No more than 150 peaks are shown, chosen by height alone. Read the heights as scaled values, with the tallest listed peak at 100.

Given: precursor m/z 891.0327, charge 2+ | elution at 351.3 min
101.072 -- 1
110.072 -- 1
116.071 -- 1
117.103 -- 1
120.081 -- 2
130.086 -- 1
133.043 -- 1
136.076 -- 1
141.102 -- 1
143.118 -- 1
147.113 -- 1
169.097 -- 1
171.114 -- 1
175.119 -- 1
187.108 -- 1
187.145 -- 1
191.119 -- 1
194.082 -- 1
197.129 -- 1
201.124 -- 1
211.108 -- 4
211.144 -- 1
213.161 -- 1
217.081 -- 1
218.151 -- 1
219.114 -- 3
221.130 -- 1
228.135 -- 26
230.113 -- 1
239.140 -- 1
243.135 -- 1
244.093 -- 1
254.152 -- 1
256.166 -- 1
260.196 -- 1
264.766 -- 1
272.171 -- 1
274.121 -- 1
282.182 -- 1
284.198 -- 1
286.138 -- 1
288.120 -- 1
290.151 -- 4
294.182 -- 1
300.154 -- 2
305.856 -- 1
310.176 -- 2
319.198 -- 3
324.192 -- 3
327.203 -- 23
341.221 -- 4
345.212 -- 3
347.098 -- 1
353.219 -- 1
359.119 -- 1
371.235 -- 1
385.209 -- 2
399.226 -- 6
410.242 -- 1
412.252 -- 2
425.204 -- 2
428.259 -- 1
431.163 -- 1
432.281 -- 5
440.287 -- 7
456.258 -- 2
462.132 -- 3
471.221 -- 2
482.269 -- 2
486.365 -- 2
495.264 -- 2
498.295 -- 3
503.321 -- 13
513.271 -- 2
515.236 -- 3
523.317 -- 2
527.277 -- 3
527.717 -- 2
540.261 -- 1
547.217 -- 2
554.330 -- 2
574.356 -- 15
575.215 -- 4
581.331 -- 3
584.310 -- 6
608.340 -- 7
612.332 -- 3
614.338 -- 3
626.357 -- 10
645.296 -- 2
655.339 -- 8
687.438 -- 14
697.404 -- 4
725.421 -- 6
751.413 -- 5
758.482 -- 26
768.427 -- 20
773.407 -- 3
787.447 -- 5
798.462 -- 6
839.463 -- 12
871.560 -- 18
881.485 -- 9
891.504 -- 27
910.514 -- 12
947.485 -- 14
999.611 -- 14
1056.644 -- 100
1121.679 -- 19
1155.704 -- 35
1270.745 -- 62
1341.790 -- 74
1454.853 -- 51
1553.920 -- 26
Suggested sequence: VQVLADVGQLALAALTAK - 99%
Calculated monoisotopic mass: 1780.0458 Da | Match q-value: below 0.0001 | Protein's organism: Toxoplasma gondii | Neutral mass: 1780.051 Da | Residues whose order the peaks leave open: V1-Q2
Annotation: 101.072 is immonium Q; 130.086 is y1-NH3+; 147.113 is y1+; 201.124 is y2-NH3+; 211.108 is b2-NH3+; 213.161 is internal VL; 218.151 is y2+; 228.135 is b2+; 256.166 is internal ALA; 284.198 is internal VLA; 286.138 is internal ADV; 300.154 is internal LAD; 310.176 is b3-NH3+; 319.198 is y3+; 327.203 is b3+; 341.221 is internal QVL; 399.226 is internal VLAD; 432.281 is y4+; 440.287 is b4+; 503.321 is y5+; 574.356 is y6+; 608.340 is b6-H2O+; 626.357 is b6+; 687.438 is y7+; 725.421 is b7+; 758.482 is y8+; 871.560 is y9+; 910.514 is b9+; 999.611 is y10+; 1056.644 is y11+; 1155.704 is y12+; 1270.745 is y13+; 1341.790 is y14+; 1454.853 is y15+; 1553.920 is y16+

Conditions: The study's record names Homo sapiens and Toxoplasma gondii RH. Conditions of this sample: strain: RH AP2XII-1 mAID / AP2XI-2 mAID; material: infected human foreskin fibroblast cells; genotype: AP2XII-1 and AP2XI-2 conditional double knockdown (auxin-inducible degron); treatment: indole-3-acetic acid (AP2 depletion); time: 48 h; medium: DMEM with 10% fetal bovine serum. The digesting enzyme was trypsin. The experiment used Q Exactive HF as its mass spectrometer.